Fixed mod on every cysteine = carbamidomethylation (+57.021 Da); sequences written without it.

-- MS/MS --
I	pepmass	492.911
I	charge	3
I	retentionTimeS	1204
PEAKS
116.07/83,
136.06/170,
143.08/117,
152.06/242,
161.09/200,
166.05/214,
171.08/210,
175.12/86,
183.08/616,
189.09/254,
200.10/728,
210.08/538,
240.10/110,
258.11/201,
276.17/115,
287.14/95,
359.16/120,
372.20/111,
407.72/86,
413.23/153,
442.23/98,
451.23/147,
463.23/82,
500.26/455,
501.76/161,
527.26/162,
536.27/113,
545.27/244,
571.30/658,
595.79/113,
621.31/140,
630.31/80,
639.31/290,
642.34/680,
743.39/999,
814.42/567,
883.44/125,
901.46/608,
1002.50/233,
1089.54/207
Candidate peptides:
1) AQSTSTSATAASHTR (0.99)
Modified residues: none | Chemical formula: C57H97N21O25 | Calculated monoisotopic mass: 1475.6964 Da | Explained intensity: 81% | Cleavages seen: 13 of 14 | Protein: Melanoma-associated antigen B10 (MAGEB10, Q96LZ2) | Position in protein: 67-81 | Species: Homo sapiens | Observed mass: 1475.711 Da | Order taken from the database: A1-Q2
What each peak is: 143.08 is AA internal, 161.09 is ST-CO internal, 171.08 is ST-H2O internal, 175.12 is y1+, 183.08 is b2-NH3+, 189.09 is ST internal, 200.10 is b2+, 276.17 is y2+, 287.14 is b3+, 372.20 is y7++, 407.72 is y8++, 413.23 is y3+, 442.23 is y9-H2O++, 451.23 is y9++, 500.26 is y4+, 501.76 is y10++, 536.27 is y11-H2O++, 545.27 is y11++, 571.30 is y5+, 595.79 is y12++, 630.31 is y13-H2O++, 639.31 is y13++, 642.34 is y6+, 743.39 is y7+, 814.42 is y8+, 883.44 is y9-H2O+, 901.46 is y9+, 1002.50 is y10+, 1089.54 is y11+

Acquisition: Biological source: Homo sapiens. Fragmentation by HCD.